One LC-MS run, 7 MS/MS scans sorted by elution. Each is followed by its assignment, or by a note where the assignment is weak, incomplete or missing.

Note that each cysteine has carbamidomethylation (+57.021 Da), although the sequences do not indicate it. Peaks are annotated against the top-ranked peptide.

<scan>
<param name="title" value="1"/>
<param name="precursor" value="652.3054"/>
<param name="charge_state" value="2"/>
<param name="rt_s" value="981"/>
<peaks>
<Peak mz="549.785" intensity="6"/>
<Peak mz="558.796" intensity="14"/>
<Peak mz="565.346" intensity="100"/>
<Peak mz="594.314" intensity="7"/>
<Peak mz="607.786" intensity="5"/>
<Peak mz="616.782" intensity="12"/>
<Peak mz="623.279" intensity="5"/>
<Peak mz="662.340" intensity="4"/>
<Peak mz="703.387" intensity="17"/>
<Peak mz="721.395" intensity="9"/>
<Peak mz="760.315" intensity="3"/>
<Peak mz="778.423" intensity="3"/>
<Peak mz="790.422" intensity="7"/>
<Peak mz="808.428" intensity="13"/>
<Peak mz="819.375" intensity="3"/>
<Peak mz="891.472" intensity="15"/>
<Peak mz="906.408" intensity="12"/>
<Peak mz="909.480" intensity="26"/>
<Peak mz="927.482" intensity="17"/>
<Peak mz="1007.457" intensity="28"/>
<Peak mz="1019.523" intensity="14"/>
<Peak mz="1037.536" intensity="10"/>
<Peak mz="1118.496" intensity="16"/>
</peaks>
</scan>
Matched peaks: y5 = 565.346, y7 = 819.375, y8 = 906.408, y9 = 1007.457, y11^2 = 616.782, y7-98 = 721.395, y8-98 = 808.428, y9-98 = 909.480, y10-98 = 1037.536, y10-17 = 1118.496, y11-18^2 = 607.786
Possible peptides:
1. APQTSSS[Phospho]PPPVR, 0.75
2. APQTSS[Phospho]SPPPVR, 0.20
The site of the modification is ambiguous.
Protein match: Serine/arginine repetitive matrix protein 1 (SRRM1, Q8IYB3)

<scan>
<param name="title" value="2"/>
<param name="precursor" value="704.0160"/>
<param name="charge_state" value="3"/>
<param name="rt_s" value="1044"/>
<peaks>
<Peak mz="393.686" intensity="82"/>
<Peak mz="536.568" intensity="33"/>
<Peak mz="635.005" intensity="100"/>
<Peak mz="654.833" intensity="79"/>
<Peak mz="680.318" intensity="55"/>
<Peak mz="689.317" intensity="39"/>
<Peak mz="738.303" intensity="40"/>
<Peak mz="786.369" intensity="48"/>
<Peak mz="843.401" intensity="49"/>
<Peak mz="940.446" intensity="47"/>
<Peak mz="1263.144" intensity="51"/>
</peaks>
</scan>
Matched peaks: y6 = 689.317, y7 = 786.369, y7^2 = 393.686, y8 = 843.401, y9 = 940.446, y14^2 = 738.303
Possible peptides:
1. KKPAPLPPSSS[Phospho]PGPPSQDSR, 0.65
2. KKPAPLPPSS[Phospho]SPGPPSQDSR, 0.10
3. KKPAPLPPS[Phospho]SSPGPPSQDSR, 0.10
The site of the modification is ambiguous.
Protein match: MICAL-like protein 1 (MICALL1, Q8N3F8)

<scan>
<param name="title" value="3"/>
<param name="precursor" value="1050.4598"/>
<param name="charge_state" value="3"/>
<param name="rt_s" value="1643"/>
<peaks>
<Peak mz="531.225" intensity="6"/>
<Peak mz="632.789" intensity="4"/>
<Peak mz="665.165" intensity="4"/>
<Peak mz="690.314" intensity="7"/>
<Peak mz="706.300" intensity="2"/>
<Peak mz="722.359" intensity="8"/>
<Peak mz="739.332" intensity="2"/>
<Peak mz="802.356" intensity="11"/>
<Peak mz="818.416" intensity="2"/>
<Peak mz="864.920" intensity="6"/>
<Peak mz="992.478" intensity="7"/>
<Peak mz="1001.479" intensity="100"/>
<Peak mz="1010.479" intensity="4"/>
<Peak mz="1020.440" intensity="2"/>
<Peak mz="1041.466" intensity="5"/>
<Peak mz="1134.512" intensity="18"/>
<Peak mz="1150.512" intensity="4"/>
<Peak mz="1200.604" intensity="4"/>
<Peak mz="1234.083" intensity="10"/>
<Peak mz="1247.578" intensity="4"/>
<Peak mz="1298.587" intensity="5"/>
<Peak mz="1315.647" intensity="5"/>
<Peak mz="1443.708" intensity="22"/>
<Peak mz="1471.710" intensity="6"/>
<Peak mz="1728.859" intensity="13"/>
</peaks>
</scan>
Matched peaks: y6 = 690.314, y7 = 818.416, y11 = 1134.512, y12 = 1247.578, y14 = 1443.708, y14^2 = 722.359, y17 = 1728.859, y17^2 = 864.920, y26^2 = 1234.083, b6-18 = 665.165
Possible peptides:
1. SHM[Oxidation]SGS[Phospho]PGPGGSNTAPSTPVIGGSDKPGMEEK, 0.35
2. SHM[Oxidation]S[Phospho]GSPGPGGSNTAPSTPVIGGSDKPGMEEK, 0.15
3. S[Phospho]HM[Oxidation]SGSPGPGGSNTAPSTPVIGGSDKPGMEEK, 0.10
4. something else, 0.40
The site of the modification is ambiguous.

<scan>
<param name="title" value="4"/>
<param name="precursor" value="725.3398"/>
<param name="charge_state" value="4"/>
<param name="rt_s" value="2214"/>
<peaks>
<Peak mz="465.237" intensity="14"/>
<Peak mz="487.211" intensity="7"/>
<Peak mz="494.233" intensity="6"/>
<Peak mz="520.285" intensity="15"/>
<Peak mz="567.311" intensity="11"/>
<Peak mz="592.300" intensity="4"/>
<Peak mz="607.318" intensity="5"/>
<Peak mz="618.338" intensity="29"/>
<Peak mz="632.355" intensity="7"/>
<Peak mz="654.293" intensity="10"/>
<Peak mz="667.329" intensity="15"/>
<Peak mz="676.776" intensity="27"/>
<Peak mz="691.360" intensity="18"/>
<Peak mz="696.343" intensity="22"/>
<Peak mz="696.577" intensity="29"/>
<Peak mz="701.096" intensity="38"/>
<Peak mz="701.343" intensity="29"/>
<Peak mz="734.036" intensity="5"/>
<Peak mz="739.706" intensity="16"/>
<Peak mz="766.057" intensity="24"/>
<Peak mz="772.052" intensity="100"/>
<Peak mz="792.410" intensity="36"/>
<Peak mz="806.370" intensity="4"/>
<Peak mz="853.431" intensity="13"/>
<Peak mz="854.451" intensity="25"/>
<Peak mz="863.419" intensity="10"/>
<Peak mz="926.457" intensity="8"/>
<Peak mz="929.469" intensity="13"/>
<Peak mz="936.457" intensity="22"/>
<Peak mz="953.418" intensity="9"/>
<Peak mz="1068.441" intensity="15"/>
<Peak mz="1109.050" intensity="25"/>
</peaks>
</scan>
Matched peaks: y5 = 592.300, y6 = 691.360, y7 = 792.410, y8 = 929.469, y8^2 = 465.237, y19^2 = 1109.050, y19^3 = 739.706, y20^3 = 772.052, b5-98 = 487.211, b15-98^2 = 806.370, b17-98^2 = 936.457
Possible peptides:
1. S[Phospho]SDSKPPSCSERPLTLFHTVQSTEK, 0.30
2. SSDS[Phospho]KPPSCSERPLTLFHTVQSTEK, 0.25
3. SS[Phospho]DSKPPSCSERPLTLFHTVQSTEK, 0.25
4. something else, 0.20
The site of the modification is ambiguous.
Protein match: Rho GTPase-activating protein 26 (ARHGAP26, Q9UNA1)

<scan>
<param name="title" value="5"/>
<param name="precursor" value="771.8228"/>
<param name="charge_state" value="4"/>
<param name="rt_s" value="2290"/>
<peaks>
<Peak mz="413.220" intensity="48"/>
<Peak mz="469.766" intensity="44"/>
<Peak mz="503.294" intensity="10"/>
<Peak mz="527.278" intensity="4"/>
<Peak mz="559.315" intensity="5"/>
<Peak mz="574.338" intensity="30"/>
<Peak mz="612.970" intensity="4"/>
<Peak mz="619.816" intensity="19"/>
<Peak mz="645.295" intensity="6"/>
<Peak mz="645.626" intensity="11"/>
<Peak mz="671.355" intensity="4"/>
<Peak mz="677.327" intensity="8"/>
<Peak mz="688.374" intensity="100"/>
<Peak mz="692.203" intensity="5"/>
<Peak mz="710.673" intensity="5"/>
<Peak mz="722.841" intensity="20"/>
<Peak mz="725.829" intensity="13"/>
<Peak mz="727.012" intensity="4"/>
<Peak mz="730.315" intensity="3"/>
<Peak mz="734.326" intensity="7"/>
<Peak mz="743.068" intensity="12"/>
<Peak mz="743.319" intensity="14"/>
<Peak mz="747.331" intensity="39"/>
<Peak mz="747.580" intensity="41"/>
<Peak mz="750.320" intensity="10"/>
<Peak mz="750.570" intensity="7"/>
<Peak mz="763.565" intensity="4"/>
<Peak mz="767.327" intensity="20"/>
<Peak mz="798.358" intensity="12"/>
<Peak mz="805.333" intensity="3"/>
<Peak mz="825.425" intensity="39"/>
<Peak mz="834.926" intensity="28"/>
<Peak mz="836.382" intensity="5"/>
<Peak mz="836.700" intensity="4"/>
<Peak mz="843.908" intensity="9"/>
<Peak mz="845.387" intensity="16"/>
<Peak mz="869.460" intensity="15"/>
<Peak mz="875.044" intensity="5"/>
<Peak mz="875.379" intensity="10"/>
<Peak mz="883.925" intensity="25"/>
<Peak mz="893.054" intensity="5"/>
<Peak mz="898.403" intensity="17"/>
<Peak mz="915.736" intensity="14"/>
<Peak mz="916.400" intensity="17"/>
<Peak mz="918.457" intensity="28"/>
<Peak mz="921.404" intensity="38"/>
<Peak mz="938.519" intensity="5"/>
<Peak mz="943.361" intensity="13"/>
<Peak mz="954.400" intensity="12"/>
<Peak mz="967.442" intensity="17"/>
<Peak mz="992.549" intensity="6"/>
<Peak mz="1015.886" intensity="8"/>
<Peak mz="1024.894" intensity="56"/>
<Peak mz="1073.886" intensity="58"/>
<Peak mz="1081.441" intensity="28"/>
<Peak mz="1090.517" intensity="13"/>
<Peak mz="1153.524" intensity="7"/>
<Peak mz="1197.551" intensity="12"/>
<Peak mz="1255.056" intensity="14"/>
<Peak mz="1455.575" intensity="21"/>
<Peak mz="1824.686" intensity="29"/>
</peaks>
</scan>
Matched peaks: y4 = 503.294, y5 = 574.338, y6 = 688.374, y7 = 825.425, y7^2 = 413.220, y8 = 938.519, y8^2 = 469.766, y9^2 = 527.278, y12^2 = 619.816, y13^2 = 677.327, y20^2 = 1153.524, y21^3 = 798.358, y22^3 = 836.700, y24^3 = 898.403, b6 = 692.203, b19^2 = 1073.886, b26^2 = 1455.575, y6-17 = 671.355, y14-18^2 = 725.829, b19-98^2 = 1024.894, b20-98^2 = 1081.441, precursor-98^4 = 747.331, precursor-18^4 = 767.327, precursor-98^4 iso1 = 747.580
Possible peptides:
1. S[Phospho]HSANDSEEFFREDDGGADLHNATNLR, 0.85
2. SHS[Phospho]ANDSEEFFREDDGGADLHNATNLR, 0.15
The site of the modification is ambiguous.
Calculated mass: 3083.2643 Da | Protein match: Uncharacterized protein KIAA0930 (KIAA0930, Q6ICG6) | Order not shown by the fragments: S1-S3, A4-N5, E8-D14, G16-A18, T24-L26

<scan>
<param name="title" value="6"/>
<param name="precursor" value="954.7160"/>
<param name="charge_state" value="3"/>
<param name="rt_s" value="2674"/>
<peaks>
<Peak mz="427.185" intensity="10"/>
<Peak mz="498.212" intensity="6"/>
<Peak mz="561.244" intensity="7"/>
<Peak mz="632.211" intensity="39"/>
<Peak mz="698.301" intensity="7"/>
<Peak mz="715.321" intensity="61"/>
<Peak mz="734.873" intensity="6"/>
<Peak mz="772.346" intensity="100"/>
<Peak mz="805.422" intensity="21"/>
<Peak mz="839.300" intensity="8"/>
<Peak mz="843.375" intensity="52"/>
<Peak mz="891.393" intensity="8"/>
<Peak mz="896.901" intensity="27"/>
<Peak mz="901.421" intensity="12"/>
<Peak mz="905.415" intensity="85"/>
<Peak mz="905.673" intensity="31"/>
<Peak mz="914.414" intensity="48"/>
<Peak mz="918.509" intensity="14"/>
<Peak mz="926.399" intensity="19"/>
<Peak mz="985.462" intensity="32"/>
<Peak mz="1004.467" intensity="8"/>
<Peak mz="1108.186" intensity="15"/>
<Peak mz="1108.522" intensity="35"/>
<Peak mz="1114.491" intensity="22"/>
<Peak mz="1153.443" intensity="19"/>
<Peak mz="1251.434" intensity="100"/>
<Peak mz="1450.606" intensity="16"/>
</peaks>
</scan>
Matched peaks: y4 = 561.244, y6 = 715.321, y7 = 772.346, y8 = 843.375, y9 = 914.414, y10 = 985.462, y11 = 1114.491, b5 = 698.301, b9 = 1251.434, b13^2 = 839.300, b9-98 = 1153.443, b12-98 = 1450.606
Possible peptides:
1. RFSFCCS[Phospho]PEPEAEAEAAAGPGPCER, 0.85
2. RFS[Phospho]FCCSPEPEAEAEAAAGPGPCER, 0.05
The site of the modification is ambiguous.
Calculated mass: 2861.1245 Da | Protein match: Sequestosome-1 (SQSTM1, Q13501) | Order not shown by the fragments: R1-C5, C6-E9, P10-E13, P20-G21, P22-R25

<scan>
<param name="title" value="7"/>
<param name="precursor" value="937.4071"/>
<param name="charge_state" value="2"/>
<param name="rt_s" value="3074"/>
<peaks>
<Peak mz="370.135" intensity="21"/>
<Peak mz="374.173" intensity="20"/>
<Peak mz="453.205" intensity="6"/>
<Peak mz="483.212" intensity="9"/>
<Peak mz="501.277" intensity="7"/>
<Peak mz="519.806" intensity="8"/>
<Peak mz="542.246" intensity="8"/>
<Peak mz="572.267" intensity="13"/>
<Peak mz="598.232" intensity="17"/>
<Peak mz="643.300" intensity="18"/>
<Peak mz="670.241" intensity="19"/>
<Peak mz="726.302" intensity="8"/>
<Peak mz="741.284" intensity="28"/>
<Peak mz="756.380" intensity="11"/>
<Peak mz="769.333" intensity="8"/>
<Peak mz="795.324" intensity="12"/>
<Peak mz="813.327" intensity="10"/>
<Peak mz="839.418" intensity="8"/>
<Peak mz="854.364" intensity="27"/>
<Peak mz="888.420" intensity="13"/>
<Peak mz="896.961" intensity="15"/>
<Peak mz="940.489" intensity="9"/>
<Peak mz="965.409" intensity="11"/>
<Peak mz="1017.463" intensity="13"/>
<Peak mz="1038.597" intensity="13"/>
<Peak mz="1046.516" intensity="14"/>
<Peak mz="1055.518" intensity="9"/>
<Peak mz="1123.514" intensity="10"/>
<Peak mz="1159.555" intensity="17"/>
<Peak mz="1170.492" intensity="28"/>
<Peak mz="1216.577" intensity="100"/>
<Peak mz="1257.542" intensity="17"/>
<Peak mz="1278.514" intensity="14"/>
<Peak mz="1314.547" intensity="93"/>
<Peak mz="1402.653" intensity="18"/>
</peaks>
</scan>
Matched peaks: y6 = 670.241, y7 = 741.284, y8 = 854.364, y10^2 = 542.246, y11 = 1170.492, y12 = 1257.542, y13 = 1314.547, b3 = 374.173, y6-98 = 572.267, y7-98 = 643.300, y8-98 = 756.380, y9-17 = 965.409, y9-17^2 = 483.212, y12-98 = 1159.555, y13-98 = 1216.577, y14-98 = 1402.653, precursor-98^2 = 888.420
Possible peptides:
1. EMLWGSSTQLASDGS[Phospho]PK, 0.90
2. EMLWGSSTQLAS[Phospho]DGSPK, 0.10
The site of the modification is ambiguous.
Calculated mass: 1872.7965 Da | Protein match: Dedicator of cytokinesis protein 11 (DOCK11, Q5JSL3) | Order not shown by the fragments: E1-L3, T8-Q9, S12-K17

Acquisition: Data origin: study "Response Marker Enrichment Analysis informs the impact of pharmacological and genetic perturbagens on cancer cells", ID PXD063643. Sample origin: Homo sapiens. Sample details: strain: MV4-11; material: acute myeloid leukaemia cell line cells; health: acute myeloid leukaemia; treatment: cytarabine; dose: 2 µM; time: 2 h; extract: phosphopeptide enrichment (TiO2). Protein cleavage by trypsin. Measured on Q Exactive.